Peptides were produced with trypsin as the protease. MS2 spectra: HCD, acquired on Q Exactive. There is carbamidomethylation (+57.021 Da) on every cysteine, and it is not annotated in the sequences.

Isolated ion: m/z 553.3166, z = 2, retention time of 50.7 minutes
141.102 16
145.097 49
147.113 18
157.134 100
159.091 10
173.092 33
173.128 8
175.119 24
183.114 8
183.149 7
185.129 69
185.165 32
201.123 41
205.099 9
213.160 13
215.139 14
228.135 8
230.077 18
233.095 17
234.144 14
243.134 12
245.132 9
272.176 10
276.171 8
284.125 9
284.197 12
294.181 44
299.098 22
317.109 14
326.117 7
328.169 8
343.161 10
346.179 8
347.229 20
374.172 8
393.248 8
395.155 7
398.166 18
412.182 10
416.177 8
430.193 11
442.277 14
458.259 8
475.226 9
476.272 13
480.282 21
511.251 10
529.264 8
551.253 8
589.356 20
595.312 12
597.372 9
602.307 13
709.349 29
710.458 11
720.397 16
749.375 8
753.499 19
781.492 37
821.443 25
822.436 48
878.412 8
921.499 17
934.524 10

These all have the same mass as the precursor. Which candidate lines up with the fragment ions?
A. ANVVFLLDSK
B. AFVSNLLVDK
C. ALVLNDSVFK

C, that is, ALVLNDSVFK.

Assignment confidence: 99%
Interpreted peaks: 147.11: y1, 157.13: a2, 185.13: b2, 276.17: y2-H2O, 284.20: b3, 294.18: y2, 299.10: int NDS-H2O, 317.11: int NDS, 343.16: int LND, 393.25: y3, 416.18: int NDSV, 430.19: int LNDS, 480.28: y4, 595.31: y5, 709.35: y6, 822.44: y7, 921.50: y8